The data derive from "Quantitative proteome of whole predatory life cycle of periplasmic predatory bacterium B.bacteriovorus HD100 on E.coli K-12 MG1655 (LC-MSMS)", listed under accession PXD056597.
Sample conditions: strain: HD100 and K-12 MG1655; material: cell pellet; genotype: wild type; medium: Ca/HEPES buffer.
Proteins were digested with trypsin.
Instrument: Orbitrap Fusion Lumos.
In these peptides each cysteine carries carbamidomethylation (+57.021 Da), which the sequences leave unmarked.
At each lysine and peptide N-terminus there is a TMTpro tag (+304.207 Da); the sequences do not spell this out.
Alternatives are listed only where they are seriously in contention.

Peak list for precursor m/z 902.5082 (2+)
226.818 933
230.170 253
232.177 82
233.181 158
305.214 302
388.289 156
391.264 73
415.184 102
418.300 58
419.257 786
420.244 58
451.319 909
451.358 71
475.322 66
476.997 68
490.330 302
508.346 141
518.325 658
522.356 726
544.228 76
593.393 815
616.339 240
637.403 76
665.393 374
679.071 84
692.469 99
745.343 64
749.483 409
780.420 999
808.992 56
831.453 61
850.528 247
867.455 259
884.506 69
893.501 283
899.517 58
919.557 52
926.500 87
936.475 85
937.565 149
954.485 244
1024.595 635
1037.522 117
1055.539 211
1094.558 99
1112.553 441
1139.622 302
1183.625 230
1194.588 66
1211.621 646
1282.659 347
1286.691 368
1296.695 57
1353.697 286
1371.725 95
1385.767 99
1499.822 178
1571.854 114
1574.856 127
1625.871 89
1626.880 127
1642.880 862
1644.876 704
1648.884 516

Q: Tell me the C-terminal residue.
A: Residue: lysine (K).

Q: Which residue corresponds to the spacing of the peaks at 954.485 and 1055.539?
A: The distance between the peaks is 101.054, which fits the residue mass of threonine (T), 101.048.

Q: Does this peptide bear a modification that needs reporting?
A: Modifications to report: none.

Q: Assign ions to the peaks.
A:
y1 +K: 451.319
y2 +A: 522.356
y3 +A: 593.393
y5 +GV: 749.483
y6 +T: 850.528
y7 +S: 937.565
y8 +S: 1024.595
y9 +D: 1139.622
y10 +F: 1286.691
y11 +V: 1385.767
b1 +N: 419.257
b2 +V: 518.325
b3 +F: 665.393
b4 +D: 780.420
b5 +S: 867.455
b6 +S: 954.485
b7 +T: 1055.539
b8 +G: 1112.553
b9 +V: 1211.621
b10 +A: 1282.659
b11 +A: 1353.697
y7-18: 919.557
b6-18: 936.475
b7-18: 1037.522
b9-17: 1194.588
a1: 391.264
a2: 490.330
a3: 637.403
a9: 1183.625
precursor-18^2: 893.501
intact tag: 305.214

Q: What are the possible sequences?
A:
* NVFDSSTGVAAK (99%)

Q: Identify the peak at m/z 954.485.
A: Ion: b6. m/z: 954.485. Corresponds to the first 6 residues (NVFDSS), charge 1+.

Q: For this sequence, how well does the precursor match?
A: Against the calculated m/z of 902.5085, the error is -0.3 ppm.